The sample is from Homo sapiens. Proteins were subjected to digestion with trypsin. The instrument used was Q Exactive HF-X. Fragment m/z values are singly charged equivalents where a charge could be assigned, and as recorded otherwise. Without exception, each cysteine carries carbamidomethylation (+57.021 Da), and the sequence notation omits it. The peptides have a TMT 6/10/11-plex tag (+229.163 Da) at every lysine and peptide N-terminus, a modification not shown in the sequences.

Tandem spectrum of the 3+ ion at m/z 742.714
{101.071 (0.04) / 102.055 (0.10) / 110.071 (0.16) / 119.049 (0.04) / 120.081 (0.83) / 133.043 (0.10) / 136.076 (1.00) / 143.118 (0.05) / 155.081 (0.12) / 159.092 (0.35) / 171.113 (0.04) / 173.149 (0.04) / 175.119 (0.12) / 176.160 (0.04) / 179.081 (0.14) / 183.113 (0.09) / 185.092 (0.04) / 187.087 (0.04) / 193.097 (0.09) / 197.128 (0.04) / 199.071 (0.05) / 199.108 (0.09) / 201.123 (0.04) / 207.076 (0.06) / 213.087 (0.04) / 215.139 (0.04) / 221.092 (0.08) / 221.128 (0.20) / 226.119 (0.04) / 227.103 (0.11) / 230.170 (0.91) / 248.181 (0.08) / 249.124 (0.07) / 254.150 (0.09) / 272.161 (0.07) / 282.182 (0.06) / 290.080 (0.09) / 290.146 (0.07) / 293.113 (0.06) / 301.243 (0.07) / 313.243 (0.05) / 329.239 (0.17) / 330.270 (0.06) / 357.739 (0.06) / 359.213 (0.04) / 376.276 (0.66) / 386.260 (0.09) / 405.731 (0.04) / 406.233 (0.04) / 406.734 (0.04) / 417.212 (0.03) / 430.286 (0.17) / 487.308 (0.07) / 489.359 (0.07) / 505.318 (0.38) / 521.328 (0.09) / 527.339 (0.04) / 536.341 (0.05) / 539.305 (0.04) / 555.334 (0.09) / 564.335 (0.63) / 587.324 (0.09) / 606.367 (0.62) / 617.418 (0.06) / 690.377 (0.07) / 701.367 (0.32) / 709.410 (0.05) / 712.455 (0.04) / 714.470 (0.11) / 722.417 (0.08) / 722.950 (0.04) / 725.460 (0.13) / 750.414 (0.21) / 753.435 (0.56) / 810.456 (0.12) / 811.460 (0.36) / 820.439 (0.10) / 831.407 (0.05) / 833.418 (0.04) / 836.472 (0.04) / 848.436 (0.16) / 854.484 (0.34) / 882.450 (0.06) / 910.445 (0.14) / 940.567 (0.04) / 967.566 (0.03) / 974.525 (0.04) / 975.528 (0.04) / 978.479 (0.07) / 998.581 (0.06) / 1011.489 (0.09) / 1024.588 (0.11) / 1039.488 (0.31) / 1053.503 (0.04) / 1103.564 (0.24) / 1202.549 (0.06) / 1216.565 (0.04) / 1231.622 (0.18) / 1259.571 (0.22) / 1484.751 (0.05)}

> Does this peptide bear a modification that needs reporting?
Modifications to report: none.

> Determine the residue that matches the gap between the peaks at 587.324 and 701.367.
Between the peaks lies a gap of 114.043, matching asparagine (N), for which the residue mass is 114.043.

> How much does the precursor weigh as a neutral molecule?
The calculation (m/z − 1.00728) × 3 returns 2225.120 Da.

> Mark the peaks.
[(175.119, "y1 +R"), (539.305, "y4 +HNI"), (831.407, "y6 +EY"), (978.479, "y7 +F"), (1231.622, "y10 +PGV"), (359.213, "b1 +E"), (587.324, "b3 +ID"), (701.367, "b4 +N"), (848.436, "b5 +F"), (820.439, "a5"), (254.150, "internal PGV"), (102.055, "imm. E"), (110.071, "imm. H"), (120.081, "imm. F"), (136.076, "imm. Y"), (230.170, "whole tag")]

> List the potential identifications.
1) EIDNFFPGVFEYHNIR	98%

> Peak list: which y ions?
y1, y4, y6, y7 and y10.

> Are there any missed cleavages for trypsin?
No missed sites.

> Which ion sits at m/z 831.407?
The ion observed at m/z 831.407 is y6. It represents the last 6 residues (EYHNIR), charge 1+.